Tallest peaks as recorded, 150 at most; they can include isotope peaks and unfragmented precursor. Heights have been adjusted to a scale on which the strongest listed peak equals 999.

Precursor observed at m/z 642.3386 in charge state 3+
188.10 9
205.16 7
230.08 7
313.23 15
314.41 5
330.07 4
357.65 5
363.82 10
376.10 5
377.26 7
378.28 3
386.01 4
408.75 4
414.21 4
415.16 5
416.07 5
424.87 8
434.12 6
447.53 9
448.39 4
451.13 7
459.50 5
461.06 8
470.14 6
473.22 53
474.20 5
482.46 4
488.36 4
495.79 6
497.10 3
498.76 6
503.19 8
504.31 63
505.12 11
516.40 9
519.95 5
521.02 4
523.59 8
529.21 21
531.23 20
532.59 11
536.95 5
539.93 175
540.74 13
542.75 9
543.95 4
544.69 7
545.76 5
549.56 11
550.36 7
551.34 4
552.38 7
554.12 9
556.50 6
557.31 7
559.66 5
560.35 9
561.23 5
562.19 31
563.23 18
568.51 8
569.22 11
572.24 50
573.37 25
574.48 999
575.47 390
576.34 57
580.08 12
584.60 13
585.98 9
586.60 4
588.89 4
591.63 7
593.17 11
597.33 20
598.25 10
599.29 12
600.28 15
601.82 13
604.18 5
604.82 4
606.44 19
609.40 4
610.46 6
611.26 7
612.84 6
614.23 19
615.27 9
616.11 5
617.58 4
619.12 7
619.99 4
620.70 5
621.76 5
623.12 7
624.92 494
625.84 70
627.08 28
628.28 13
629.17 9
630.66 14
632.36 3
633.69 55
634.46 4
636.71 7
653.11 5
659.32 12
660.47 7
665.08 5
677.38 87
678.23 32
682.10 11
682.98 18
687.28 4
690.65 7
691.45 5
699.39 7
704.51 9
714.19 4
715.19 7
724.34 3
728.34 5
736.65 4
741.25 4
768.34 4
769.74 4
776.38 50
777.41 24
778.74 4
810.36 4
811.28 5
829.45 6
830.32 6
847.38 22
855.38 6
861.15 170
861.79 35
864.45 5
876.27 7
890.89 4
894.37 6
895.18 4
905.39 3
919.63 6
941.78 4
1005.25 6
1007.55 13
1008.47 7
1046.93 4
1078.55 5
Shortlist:
1. (tmt)-SSDPDYLAAVDK(tmt)W: 0.90
Modifications: a TMT 6/10/11-plex tag on the N-terminus and a TMT 6/10/11-plex tag on K12
Calculated mass: 1923.9984 Da
Mass error: -2.3 ppm
Explained intensity: 30%
Cleavages seen: 6 of 12
Species: Rattus norvegicus
Termini: one end was not made by the enzyme
Stretches of unproven order: S1-L7
Interpreted peaks: b7²⁺ = 504.31 | b8²⁺ = 539.93 | y2 = 562.19 | b10²⁺ = 624.92 | y3 = 677.38 | y3 M+1 = 678.23 | y4 = 776.38 | y4 M+1 = 777.41 | y5 = 847.38 | b12²⁺ = 861.15

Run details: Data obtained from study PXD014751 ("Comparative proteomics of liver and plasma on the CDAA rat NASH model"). Taxonomy: Rattus norvegicus. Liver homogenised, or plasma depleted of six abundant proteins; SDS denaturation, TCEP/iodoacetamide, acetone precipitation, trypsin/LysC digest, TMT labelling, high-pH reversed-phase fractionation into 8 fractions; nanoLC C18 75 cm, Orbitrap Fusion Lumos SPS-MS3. Experimental condition: strain: Han Wistar (RjHan:WI); time: 12 weeks on diet; diet: CDAA and CSAA animals mixed in one TMT plex. Cleavage enzyme: trypsin. MS2 spectra: CID, acquired on Orbitrap Fusion Lumos. Fragments were measured at unit resolution, so match them within 0.5 m/z.